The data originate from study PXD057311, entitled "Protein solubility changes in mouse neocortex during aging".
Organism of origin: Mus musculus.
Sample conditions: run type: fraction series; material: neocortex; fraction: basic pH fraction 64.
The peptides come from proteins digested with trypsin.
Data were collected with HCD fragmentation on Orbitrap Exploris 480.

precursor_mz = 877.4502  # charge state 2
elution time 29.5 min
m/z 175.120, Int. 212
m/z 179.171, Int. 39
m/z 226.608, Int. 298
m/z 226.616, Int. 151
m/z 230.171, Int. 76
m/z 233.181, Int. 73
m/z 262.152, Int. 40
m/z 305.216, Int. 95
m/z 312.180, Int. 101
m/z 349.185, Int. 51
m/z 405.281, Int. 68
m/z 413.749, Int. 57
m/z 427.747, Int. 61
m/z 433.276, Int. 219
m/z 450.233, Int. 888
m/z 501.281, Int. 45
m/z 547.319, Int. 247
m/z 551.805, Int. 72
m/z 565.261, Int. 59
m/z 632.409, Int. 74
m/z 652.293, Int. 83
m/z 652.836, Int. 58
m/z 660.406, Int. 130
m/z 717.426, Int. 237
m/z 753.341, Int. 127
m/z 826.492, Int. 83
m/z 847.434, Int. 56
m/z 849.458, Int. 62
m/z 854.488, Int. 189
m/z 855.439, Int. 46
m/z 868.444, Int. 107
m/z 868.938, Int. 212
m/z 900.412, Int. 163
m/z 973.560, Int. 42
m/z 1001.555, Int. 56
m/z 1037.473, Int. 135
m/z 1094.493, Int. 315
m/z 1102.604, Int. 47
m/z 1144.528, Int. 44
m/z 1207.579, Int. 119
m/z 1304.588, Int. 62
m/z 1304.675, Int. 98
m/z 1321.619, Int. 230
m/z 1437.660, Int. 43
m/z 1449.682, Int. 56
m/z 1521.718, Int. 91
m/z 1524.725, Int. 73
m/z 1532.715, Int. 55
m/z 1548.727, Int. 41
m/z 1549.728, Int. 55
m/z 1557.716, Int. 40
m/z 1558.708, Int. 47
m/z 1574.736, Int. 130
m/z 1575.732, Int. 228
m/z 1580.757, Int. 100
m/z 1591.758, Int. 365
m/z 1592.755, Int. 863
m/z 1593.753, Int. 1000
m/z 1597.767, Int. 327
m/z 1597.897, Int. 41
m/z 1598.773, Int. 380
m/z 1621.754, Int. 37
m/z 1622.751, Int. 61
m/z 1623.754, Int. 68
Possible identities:
* [+304.2071]-QNLGHFTSDTSSR (very high, 99%)
Calculated mass: 1752.8716 Da
Precursor error: +8.1 ppm
Explained intensity: 47%
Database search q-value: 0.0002
Interpreted peaks: y1 175.120, y2 262.152, y3 349.185, y4 450.233, y5 565.261, y6 652.293, y7 753.341, y8 900.412, y9 1037.473, y10 1094.493, y11 1207.579, y12 1321.619, b1 433.276, b2 547.319, b3 660.406, b4 717.426, b5 854.488, b6 1001.555, b6++ 501.281, b7 1102.604, b7++ 551.805, b9 1304.675, b9++ 652.836, y12-NH3 1304.588, a1 405.281, a3 632.409, a5 826.492, a6 973.560, prec-H2O++ 868.444, prec-NH3++ 868.938, intact tag 305.216